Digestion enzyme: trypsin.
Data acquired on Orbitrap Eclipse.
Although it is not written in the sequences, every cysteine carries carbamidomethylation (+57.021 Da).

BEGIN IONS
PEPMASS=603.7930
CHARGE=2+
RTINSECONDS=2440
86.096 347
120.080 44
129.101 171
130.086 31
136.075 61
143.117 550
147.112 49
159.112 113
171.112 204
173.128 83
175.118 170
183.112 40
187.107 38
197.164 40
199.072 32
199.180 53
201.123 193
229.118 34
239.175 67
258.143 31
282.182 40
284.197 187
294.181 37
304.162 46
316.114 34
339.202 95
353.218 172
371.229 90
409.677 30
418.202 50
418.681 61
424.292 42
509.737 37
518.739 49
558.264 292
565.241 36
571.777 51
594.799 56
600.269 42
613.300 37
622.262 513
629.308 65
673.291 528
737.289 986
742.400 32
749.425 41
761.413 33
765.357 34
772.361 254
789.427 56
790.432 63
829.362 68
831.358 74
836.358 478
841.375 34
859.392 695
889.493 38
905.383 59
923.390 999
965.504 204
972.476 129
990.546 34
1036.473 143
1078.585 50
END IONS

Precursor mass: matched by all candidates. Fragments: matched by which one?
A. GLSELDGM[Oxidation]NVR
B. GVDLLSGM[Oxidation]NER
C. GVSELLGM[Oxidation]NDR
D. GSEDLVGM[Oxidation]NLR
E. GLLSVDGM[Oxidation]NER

E

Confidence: near certain
Assignments: imm L/I 86.096 | a2 143.117 | int. SV-CO 159.112 | b2 171.112 | int. LS-CO 173.128 | y1 175.118 | int. LS-H2O 183.112 | int. SV 187.107 | int. LS 201.123 | b3 284.197 | y2 304.162 | b4-H2O 353.218 | b4 371.229 | y7-H2O 2+ 409.677 | y3 418.202 | y7 2+ 418.681 | y9-H2O 2+ 509.737 | y9 2+ 518.739 | y5-CH4SO 558.264 | y4 565.241 | y5 622.262 | y6-CH4SO 673.291 | y6 737.289 | y7-CH4SO 772.361 | y7 836.358 | y8-CH4SO 859.392 | y8-H2O 905.383 | y8 923.390 | y9-CH4SO 972.476 | y9 1036.473